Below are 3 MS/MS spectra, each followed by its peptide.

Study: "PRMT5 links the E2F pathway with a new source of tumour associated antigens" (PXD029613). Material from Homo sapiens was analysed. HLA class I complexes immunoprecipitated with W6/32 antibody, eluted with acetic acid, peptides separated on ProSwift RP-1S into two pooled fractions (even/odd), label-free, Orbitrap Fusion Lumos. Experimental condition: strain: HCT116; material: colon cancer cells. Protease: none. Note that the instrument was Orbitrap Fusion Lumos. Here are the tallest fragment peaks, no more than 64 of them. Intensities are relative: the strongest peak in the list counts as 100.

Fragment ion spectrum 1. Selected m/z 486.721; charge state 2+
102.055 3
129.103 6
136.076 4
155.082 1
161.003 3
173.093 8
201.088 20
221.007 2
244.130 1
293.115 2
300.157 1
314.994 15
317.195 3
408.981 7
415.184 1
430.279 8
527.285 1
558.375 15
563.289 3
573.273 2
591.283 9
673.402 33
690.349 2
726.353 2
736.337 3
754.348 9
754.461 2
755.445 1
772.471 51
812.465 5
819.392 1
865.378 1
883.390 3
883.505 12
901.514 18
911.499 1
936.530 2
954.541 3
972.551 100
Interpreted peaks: 591.28 [b5+] | 754.35 [b6+ +Y] | 883.39 [b7+ +E] | 201.09 [y2-H2O+] | 527.29 [b5-CH4SO+] | 573.27 [b5-H2O+] | 690.35 [b6-CH4SO+] | 736.34 [b6-H2O+] | 819.39 [b7-CH4SO+] | 865.38 [b7-H2O+] | 563.29 [a5+] | 726.35 [a6+] | 102.06 [immonium E] | 136.08 [immonium Y]
Candidate: KEM[Oxidation]SVYEA (very likely)
Modified residues: oxidation on M3; Elemental formula: C41H65N9O16S; Share of listed intensity explained: 17%
Likely also present: AEVDKLRAA (2+), giving 300.16 [b3+] | 317.20 [y3+] | 415.18 [b4+] | 430.28 [y4+] | 558.38 [y5+] | 673.40 [y6+] | 772.47 [y7+] | 812.47 [b7+] | 883.51 [b8+] | 901.51 [y8+]

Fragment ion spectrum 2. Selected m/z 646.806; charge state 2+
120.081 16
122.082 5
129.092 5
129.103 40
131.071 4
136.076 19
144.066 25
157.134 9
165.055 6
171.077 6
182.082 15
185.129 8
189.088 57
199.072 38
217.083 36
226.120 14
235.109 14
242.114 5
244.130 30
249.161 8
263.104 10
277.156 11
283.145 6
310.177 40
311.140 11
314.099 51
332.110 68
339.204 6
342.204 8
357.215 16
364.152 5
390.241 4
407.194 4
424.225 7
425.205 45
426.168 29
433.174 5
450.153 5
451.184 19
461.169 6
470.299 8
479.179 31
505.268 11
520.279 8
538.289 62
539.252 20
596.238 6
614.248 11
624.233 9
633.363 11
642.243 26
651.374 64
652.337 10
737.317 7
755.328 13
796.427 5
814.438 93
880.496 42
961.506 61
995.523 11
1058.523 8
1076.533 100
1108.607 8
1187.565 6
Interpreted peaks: 182.08 [y1+ +Y] | 310.18 [y2+ +K] | 425.21 [y3+ +D] | 538.29 [y4+ +L] | 651.37 [y5+ +I] | 814.44 [y6+ +Y] | 961.51 [y7+ +F] | 1076.53 [y8+ +D] | 217.08 [b2+ +DT] | 332.11 [b3+ +D] | 479.18 [b4+ +F] | 642.24 [b5+ +Y] | 755.33 [b6+ +I] | 407.19 [y3-H2O+] | 520.28 [y4-H2O+] | 633.36 [y5-H2O+] | 796.43 [y6-H2O+] | 1058.52 [y8-H2O+] | 199.07 [b2-H2O+] | 314.10 [b3-H2O+] | 461.17 [b4-H2O+] | 624.23 [b5-H2O+] | 737.32 [b6-H2O+] | 189.09 [a2+] | 451.18 [a4+] | 614.25 [a5+] | 235.11 [internal-DF-CO] | 244.13 [internal-DK] | 249.16 [internal-YI-CO] | 263.10 [internal-DF] | 277.16 [internal-YI] | 283.15 [internal-FY-CO] | 311.14 [internal-FY] | 342.20 [internal-ILD] | 357.22 [internal-LDK] | 364.15 [internal-TDF] | 390.24 [internal-YIL] | 424.23 [internal-FYI] | 426.17 [internal-DFY] | 470.30 [internal-ILDK] | 505.27 [internal-YILD] | 539.25 [internal-DFYI] | 120.08 [immonium F] | 136.08 [immonium Y]
Candidate: DTDFYILDKY (near certain)
Modified residues: none; Elemental formula: C61H85N11O20; Share of listed intensity explained: 83%

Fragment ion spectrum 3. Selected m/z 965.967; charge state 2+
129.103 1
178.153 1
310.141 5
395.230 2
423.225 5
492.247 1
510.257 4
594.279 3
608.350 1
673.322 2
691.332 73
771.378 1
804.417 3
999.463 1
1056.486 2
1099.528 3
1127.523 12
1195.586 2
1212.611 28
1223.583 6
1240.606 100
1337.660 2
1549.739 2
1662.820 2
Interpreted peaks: 594.28 [y5+] | 691.33 [y6+ +P] | 804.42 [y7+ +L] | 771.38 [b8+] | 999.46 [b10+ +NN] | 1056.49 [b11+ +G] | 1127.52 [b12+ +A] | 1240.61 [b13+ +L] | 1337.66 [b14+ +P] | 1549.74 [b16+ +PD] | 1662.82 [b17+ +L] | 673.32 [y6-H2O+] | 1223.58 [b13-NH3+] | 1099.53 [a12+] | 1212.61 [a13+] | 310.14 [internal-PPD] | 423.23 [internal-LPPD] | 510.26 [internal-PPDLS]
Candidate: NSEAARAANNGALPPDLSY (very likely)
Modified residues: none; Elemental formula: C81H127N25O30; Share of listed intensity explained: 97%